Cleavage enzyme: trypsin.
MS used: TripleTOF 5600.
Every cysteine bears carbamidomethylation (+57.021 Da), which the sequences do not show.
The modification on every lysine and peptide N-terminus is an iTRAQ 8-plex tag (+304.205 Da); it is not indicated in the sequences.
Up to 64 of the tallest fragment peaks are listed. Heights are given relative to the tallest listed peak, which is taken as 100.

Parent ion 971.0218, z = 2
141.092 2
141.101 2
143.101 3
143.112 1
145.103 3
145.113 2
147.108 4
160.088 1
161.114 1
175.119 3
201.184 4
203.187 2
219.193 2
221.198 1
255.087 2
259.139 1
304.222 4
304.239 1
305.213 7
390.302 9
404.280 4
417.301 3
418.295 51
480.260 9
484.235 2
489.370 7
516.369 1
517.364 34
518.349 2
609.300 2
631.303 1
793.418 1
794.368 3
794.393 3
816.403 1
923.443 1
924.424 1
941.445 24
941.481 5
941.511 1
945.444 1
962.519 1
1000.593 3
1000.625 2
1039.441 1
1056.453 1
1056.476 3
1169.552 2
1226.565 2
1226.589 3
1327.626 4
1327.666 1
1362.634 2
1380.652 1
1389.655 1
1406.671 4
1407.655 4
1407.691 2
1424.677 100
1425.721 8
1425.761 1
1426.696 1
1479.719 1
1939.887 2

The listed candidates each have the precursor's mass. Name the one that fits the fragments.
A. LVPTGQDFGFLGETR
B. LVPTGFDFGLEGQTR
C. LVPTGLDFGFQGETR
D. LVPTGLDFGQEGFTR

Answer: D, LVPTGLDFGQEGFTR.

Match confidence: 0.99
Peak assignments: 175.119 is y1; 480.260 is y4; 609.300 is y5; 794.368 is y7; 941.445 is y8; 1056.476 is y9; 1169.552 is y10; 1226.589 is y11; 1327.626 is y12; 1424.677 is y13; 418.295 is b1; 517.364 is b2; 1000.593 is b7; 259.139 is y2-NH3; 923.443 is y8-H2O; 924.424 is y8-NH3; 1039.441 is y9-NH3; 1406.671 is y13-H2O; 1407.655 is y13-NH3; 390.302 is a1; 489.370 is a2; 962.519 is precursor-NH3 2+; 631.303 is internal PTGLDF; 305.213 is cleaved tag